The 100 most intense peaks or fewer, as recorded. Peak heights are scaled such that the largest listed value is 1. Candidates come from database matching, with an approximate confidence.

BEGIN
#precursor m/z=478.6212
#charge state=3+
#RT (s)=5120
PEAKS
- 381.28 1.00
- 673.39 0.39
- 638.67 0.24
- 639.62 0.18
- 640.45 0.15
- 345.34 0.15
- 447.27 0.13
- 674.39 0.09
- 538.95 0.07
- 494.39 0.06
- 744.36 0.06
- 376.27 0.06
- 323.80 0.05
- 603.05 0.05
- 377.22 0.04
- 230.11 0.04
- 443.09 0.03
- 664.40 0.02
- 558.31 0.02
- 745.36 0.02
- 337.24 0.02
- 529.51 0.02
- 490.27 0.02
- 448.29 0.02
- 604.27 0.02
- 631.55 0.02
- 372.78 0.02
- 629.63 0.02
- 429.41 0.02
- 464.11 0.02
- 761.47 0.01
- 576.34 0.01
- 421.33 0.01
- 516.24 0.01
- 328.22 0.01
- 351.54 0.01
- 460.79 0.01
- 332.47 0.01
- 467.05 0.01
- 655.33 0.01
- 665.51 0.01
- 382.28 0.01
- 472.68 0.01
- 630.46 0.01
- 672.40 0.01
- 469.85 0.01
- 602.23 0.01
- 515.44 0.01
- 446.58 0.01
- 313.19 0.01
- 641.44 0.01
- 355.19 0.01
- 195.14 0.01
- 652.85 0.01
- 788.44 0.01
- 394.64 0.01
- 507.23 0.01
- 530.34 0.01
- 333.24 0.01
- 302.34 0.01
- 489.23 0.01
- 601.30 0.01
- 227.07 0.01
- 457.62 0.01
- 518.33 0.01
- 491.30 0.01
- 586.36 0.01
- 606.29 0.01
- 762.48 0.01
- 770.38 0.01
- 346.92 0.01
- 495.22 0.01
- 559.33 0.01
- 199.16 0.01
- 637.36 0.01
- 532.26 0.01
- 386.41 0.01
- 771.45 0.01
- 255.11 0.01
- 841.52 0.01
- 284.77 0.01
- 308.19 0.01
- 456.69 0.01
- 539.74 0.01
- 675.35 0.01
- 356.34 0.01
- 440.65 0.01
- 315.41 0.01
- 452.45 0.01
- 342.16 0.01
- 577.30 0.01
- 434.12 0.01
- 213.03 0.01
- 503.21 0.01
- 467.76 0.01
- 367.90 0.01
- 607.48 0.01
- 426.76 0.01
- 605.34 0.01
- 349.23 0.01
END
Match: (+229.16)-FLRDPEAK(+229.16)
ID confidence: very strong, 99%
Formula: C60[13C]8H110N14[15N]2O17; Calculated monoisotopic mass: 1432.8444 Da; Backbone bonds with an ion: 5 of 7; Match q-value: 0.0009; Protein: Tubby-related protein 1 (Tulp1, Q9Z273); Residues: 86-93
Interpreted peaks:
| m/z | ion |
|---|---|
| 376.27 | y1+ |
| 447.27 | y2+ |
| 673.39 | y4+ |
| 337.24 | y4++ |
| 529.51 | y7++ |
| 377.22 | b1+ |
| 323.80 | b3++ |
| 381.28 | b4++ |
| 494.39 | b6++ |
| 558.31 | y3-H2O+ |
| 744.36 | b4-NH3+ |
| 448.29 | y2+ isotope |
| 559.33 | y3-H2O+ isotope |
| 674.39 | y4+ isotope |
| 745.36 | b4-NH3+ isotope |

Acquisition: Organism(s): Mus musculus. The study tests whether alternative complement pathway factor B (Cfb) is needed for sub-RPE deposit formation in Efemp1 R345W knock-in mice, a model with features of age-related macular degeneration. Eye proteomes from aged mice of different genotypes were compared by TMT11 multiplexed quantitative proteomics. All runs are fractions of one pooled labelled sample. Digestion enzyme: trypsin. Instrument: Orbitrap Fusion Lumos, CID. The fragment scans are low resolution (about ±0.5 m/z).